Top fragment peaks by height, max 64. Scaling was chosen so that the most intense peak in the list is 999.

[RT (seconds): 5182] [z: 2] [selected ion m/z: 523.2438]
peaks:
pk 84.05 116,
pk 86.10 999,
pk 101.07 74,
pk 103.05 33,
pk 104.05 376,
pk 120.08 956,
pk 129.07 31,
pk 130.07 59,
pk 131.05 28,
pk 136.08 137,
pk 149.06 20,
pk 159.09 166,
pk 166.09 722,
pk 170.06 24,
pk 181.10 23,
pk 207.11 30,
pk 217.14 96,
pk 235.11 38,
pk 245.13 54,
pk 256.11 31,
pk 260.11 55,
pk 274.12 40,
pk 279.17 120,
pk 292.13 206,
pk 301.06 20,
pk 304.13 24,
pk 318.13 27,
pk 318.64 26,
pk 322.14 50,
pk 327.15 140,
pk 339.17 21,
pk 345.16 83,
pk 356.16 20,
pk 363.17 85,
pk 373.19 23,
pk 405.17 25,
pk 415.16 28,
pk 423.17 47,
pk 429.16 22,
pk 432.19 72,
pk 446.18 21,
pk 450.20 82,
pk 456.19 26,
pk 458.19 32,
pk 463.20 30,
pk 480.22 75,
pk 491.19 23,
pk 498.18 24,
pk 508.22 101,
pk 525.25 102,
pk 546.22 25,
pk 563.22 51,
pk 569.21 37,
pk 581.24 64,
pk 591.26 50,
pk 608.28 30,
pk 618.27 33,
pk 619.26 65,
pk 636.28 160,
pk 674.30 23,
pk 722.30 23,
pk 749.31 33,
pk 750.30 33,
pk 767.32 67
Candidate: WSAYQMLF (99%)
Elemental formula: C51H68N10O12S; Matched intensity: 84%; Bond coverage: 6 of 7; Protein match: Outer membrane protein (PBR_0331, D8DXY2); Location: 264-271; Organism: Segatella baroniae; Cleavage: one end was not made by the enzyme; Order not shown by the fragments: W1-S2
Peaks accounted for: 84.05 -> immonium Q-NH3, 86.10 -> immonium L/I, 101.07 -> immonium Q, 104.05 -> immonium M, 120.08 -> immonium F, 136.08 -> immonium Y, 159.09 -> immonium W, 166.09 -> y1, 207.11 -> int(AY-CO), 217.14 -> int(ML-CO), 235.11 -> int(AY), 245.13 -> int(ML), 256.11 -> b2-H2O, 260.11 -> int(QM), 274.12 -> b2, 279.17 -> y2, 292.13 -> int(YQ), 304.13 -> int(SAY-H2O), 322.14 -> int(SAY), 327.15 -> b3-H2O, 345.16 -> b3, 363.17 -> int(AYQ), 373.19 -> int(QML), 423.17 -> int(YQM), 450.20 -> int(SAYQ), 480.22 -> a4, 508.22 -> b4, 608.28 -> a5, 618.27 -> b5-H2O, 619.26 -> b5-NH3, 636.28 -> b5, 749.31 -> b6-H2O, 767.32 -> b6

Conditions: Sampled organism(s): Segatella baroniae B14. Sample details: strain: B14; material: cells; medium: M2-B. The sample was digested using trypsin. The mass spectrometer used was Q Exactive HF, with HCD as the fragmentation method.